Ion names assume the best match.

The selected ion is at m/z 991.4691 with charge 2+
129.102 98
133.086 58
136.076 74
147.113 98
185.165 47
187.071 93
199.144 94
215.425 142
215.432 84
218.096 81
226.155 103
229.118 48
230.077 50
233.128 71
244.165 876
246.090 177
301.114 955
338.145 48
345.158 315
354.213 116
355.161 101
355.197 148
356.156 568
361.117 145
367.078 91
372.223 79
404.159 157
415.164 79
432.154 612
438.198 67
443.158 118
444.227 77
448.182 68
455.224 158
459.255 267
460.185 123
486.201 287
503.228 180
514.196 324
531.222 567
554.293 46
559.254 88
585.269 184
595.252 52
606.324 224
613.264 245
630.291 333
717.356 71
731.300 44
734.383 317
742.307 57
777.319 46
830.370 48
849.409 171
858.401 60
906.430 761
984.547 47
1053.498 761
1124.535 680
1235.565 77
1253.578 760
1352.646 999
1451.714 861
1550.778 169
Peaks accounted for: 1352.65 y12; 301.11 b3; 244.17 y2; 1451.71 y13; 906.43 y8; 1053.50 y9; 1253.58 y11; 1124.54 y10; 432.15 b4; 531.22 b5; 630.29 b6; 514.20 b5-17; 734.38 y6; 345.16 internal-NMV; 459.26 y4; 613.26 b6-17; 606.32 y5; 503.23 a5; 246.09 internal-NM; 849.41 y7; 1550.78 y14; 404.16 a4; 355.20 y3-17; 361.12 internal-DNM; 460.19 internal-DNMV; 354.21 y3-18; 226.16 y2-18; 129.10 y1-18; 147.11 y1; 199.14 internal-VV; 187.07 b2; 218.10 internal-NM-28; 372.22 y3; 444.23 internal-NMVV; 1235.57 y11-18; 717.36 y6-17; 448.18 internal-FGDQ; 858.40 b8; 230.08 internal-DN; 229.12 internal-VE
First choice: ADNMVVVEAFGDQFSQPK (confidence 0.99)
PTMs: none | Molecular formula: C87H132N22O29S | Precursor error: -0.7 ppm | Share of listed intensity explained: 83% | Protein's organism: Synechocystis sp. | Measured neutral mass: 1980.924 Da | Residues whose order the peaks leave open: A1-D2

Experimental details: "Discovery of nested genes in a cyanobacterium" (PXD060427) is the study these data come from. Species sampled: Synechocystis sp. PCC 6803. The study combined ribosome profiling and deep proteomics to identify nested genes in the cyanobacterium Synechocystis sp. PCC 6803. FLAG-tagged proteins, including nested-gene products and their host-gene products, with sfGFP-FLAG as control, were expressed from a rhamnose-inducible plasmid and subjected to anti-FLAG co-immunoprecipitation in triplicate. Digestion was done with trypsin. The spectra were recorded on Q Exactive HF. These are deconvoluted peaks, so an ion of higher charge, the precursor included, can appear at its 1+ m/z.